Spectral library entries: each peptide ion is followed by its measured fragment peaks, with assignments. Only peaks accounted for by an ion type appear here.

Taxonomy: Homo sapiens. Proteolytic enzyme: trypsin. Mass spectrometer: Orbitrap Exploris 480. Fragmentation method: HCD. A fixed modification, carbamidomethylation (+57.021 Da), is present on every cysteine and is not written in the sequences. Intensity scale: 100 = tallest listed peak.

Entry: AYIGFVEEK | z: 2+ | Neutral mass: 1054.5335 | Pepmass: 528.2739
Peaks
120.0808 (11) [immonium F]; 129.1023 (21) [y1-H2O]
130.0864 (12) [y1-NH3]; 136.0757 (77) [immonium Y]
147.1129 (21) [y1]; 201.1234 (25) [int(VE-CO)]
207.1129 (100) [a2]; 229.1183 (5) [int(VE)]
235.1079 (49) [b2]; 276.1558 (12) [y2]
304.1658 (8) [int(GFV)]; 387.1874 (6) [y3-H2O]
405.1982 (10) [y3]; 405.2135 (5) [b4]
411.2238 (9) [y7^2+]; 504.2670 (7) [y4]
651.3359 (12) [y5]; 708.3561 (82) [y6]
821.4400 (65) [y7]
Estimated probability: 0.99

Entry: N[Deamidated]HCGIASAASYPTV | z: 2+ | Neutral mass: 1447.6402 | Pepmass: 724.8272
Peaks
136.0757 (35) [immonium Y]; 201.1235 (7) [y2-H2O]
219.1343 (9) [y2]; 242.1499 (6) [int(GIA)]
298.1767 (9) [y3-H2O]; 316.1867 (100) [y3]
397.6662 (9) [b8-H2O^2+]; 479.2495 (7) [y4]
583.2289 (7) [b5]; 654.2651 (13) [b6]
794.3226 (9) [b8-H2O]; 812.3323 (13) [b8]
883.3724 (18) [b9]; 952.3962 (23) [b10-H2O]
970.4008 (11) [b10]; 1105.4753 (8) [a11]
1115.4574 (45) [b11-H2O]; 1133.4703 (35) [b11]
Estimated probability: 0.98

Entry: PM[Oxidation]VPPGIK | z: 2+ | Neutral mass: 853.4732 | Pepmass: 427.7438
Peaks
129.1022 (27) [y1-H2O]; 130.0863 (29) [y1-NH3]
147.1128 (37) [y1]; 181.0970 (26) [b2-CH4SO]
197.1284 (7) [int(VP)]; 217.1004 (5) [a2]
245.0954 (64) [b2]; 260.1970 (5) [y2]
280.1655 (6) [b3-CH4SO]; 316.1694 (5) [a3]
344.1639 (27) [b3]; 365.2185 (15) [int(PPGI)]
395.7445 (64) [p-CH4SO^2+]; 414.2710 (11) [y4]
511.3237 (100) [y5]; 531.2924 (6) [b6-CH4SO]
567.2959 (3) [a6]; 595.2906 (23) [b6]
610.3923 (59) [y6]; 644.3764 (7) [b7-CH4SO]
680.3790 (9) [a7]; 693.4294 (25) [y7-CH4SO]
708.3745 (12) [b7]; 757.4272 (29) [y7]
Estimated probability: 0.99